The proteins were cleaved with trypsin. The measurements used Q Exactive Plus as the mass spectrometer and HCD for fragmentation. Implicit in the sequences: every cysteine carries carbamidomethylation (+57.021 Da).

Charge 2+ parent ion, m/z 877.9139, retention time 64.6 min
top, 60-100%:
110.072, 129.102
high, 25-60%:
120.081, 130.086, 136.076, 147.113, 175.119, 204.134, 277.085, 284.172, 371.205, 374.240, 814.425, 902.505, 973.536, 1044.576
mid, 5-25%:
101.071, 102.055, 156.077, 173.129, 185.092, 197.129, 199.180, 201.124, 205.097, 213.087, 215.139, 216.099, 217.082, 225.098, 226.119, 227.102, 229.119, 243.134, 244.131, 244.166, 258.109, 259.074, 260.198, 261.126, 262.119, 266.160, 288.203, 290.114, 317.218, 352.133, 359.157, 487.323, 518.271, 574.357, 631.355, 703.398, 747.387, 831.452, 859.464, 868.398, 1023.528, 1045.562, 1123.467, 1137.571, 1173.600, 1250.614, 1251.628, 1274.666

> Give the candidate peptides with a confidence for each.
GFM(ox)ETEAAAQESLGLGK
Assignment confidence: good, 90%

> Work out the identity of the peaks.
immonium Q at 101.071 | immonium E at 102.055 | immonium F at 120.081 | y1-H2O at 129.102 | y1-NH3 at 130.086 | y1 at 147.113 | y2 at 204.134 | b2 at 205.097 | y3 at 317.218 | b3 at 352.133 | y4 at 374.240 | y5 at 487.323 | y6 at 574.357 | y7 at 703.398 | y8-NH3 at 814.425 | y8 at 831.452 | y9 at 902.505 | y10 at 973.536 | y11 at 1044.576 | y12 at 1173.600 | y13 at 1274.666
Another precursor seems to contribute: KDDEENYLDLFSHK/2 at m/z 876.91, with b2 at 244.131 | y2 at 284.172 | b3 at 359.157 | y3 at 371.205 | y4 at 518.271 | y5 at 631.355 | y7 at 859.464